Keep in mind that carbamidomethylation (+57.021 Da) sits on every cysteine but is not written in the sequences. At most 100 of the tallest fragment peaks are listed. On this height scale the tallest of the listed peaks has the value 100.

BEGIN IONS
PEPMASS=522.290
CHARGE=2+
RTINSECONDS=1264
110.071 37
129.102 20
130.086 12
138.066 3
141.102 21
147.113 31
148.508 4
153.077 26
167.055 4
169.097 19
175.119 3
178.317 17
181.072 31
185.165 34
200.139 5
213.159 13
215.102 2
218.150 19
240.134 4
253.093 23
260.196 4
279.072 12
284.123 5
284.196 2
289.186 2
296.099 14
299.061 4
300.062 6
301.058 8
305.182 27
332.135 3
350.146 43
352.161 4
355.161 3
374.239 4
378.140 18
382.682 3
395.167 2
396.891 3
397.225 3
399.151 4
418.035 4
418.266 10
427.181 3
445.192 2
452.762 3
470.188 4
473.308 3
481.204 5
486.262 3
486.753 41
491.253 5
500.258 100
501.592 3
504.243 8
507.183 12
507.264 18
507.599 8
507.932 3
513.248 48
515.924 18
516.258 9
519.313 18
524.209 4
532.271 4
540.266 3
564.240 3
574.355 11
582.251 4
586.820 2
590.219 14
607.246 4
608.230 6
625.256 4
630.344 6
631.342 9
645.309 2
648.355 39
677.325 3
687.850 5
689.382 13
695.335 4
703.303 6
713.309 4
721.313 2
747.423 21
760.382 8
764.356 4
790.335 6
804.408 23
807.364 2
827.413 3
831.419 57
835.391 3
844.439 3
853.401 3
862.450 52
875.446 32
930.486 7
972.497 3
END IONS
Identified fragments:
ion	m/z
y1-H2O	129.102
y1-NH3	130.086
y1	147.113
a2	185.165
y2-H2O	200.139
b2	213.159
y2	218.150
b3	284.196
y3	289.186
y5	532.271
y6	631.342
y7	760.382
y8	831.419
y9	930.486
Possible sequences: {"IVAEVNEAAK": "confident"}
Modifications: none
Elemental formula: C45H78N12O16
Monoisotopic mass: 1042.5659 Da
Matched intensity: 18%
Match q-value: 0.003
Measured neutral mass: 1042.565 Da
Specificity: one end was not made by the enzyme
Residues the ladder does not order: N6-E7

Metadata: Sample details: organism: Homo sapiens; method: Orbitrap Fusion Lumos, trypsin digest, EThcD. Proteins were subjected to digestion with trypsin. Fragmentation = HCD.